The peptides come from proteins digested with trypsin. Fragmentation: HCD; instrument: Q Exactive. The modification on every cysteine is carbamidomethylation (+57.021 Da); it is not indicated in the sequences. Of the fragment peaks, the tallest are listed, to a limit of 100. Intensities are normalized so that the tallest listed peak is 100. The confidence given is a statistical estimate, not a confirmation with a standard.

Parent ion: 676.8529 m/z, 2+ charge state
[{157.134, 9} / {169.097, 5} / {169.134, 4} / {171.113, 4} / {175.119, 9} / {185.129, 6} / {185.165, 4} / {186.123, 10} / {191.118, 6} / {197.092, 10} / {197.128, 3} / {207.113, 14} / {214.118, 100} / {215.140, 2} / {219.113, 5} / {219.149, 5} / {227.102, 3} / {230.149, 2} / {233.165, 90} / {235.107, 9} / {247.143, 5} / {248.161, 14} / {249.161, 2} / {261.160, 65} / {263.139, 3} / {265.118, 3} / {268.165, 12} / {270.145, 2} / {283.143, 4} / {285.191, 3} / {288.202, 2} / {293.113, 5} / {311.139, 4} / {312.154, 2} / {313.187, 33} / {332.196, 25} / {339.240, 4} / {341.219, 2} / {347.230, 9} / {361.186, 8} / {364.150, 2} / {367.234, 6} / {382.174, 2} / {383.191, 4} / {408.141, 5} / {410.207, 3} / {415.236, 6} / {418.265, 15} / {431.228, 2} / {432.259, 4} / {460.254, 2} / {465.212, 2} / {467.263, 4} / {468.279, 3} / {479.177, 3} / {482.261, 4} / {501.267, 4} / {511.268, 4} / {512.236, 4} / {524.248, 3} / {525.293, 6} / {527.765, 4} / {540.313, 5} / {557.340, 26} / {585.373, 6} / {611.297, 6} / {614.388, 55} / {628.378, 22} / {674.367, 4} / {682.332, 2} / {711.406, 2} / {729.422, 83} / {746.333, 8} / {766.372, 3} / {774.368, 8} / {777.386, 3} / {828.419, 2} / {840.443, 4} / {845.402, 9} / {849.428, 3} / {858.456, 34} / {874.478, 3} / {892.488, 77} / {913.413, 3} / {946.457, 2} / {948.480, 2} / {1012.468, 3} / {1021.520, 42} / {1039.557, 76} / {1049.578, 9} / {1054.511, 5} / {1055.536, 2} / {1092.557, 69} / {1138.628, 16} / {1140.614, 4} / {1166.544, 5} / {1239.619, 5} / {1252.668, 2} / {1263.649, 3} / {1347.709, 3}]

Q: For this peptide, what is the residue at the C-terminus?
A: Lysine, i.e. K.

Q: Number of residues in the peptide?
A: Peptide length = 12 residues.

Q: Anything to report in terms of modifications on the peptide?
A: No reportable modification.

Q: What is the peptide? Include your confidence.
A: LFAYEDPVAVTK - 90%

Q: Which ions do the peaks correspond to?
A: 169.134 is internal PV-CO; 171.113 is internal VA; 191.118 is internal FA-CO; 197.128 is internal PV; 207.113 is internal AY-CO; 219.113 is internal FA; 230.149 is y2-H2O; 233.165 is a2; 235.107 is internal AY; 248.161 is y2; 261.160 is b2; 265.118 is internal YE-CO; 268.165 is internal PVA; 293.113 is internal YE; 312.154 is internal DPV; 332.196 is b3; 347.230 is y3; 364.150 is internal AYE; 367.234 is internal PVAV; 382.174 is internal FAY; 383.191 is internal DPVA; 408.141 is internal YED; 418.265 is y4; 468.279 is internal PVAVT; 479.177 is internal AYED; 511.268 is y9^2; 614.388 is y6; 711.406 is y7-H2O; 840.443 is y8-H2O; 858.456 is y8; 1021.520 is y9; 1092.557 is y10; 1239.619 is y11

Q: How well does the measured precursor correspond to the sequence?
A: The theoretical m/z is 676.8585, which gives an error of -8.2 ppm.

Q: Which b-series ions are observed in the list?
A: b2 and b3.